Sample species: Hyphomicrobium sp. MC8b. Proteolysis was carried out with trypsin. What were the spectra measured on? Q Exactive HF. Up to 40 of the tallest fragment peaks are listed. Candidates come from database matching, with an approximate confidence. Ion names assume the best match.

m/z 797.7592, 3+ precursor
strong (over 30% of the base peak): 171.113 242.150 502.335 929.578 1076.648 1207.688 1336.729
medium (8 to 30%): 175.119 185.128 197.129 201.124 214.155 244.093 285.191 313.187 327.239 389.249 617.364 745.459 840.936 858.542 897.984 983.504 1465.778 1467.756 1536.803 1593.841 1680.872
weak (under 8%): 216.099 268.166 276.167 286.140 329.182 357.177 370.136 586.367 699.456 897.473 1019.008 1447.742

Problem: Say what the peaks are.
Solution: 171.113: b2, 175.119: y1, 185.128: internal AI, 214.155: a3, 242.150: b3, 244.093: internal AGD, 276.167: y2, 286.140: internal GDL, 313.187: internal GAIA, 357.177: internal IAGD, 389.249: y3, 502.335: y4, 617.364: y5, 745.459: y6, 840.936: y15++, 858.542: y7, 897.473: y16++, 929.578: y8, 983.504: y18++, 1019.008: y19++, 1076.648: y9, 1680.872: y15

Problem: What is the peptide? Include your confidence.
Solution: IGAIAGDLAGAEEM(ox)FALKDLLTR (prob. 0.99)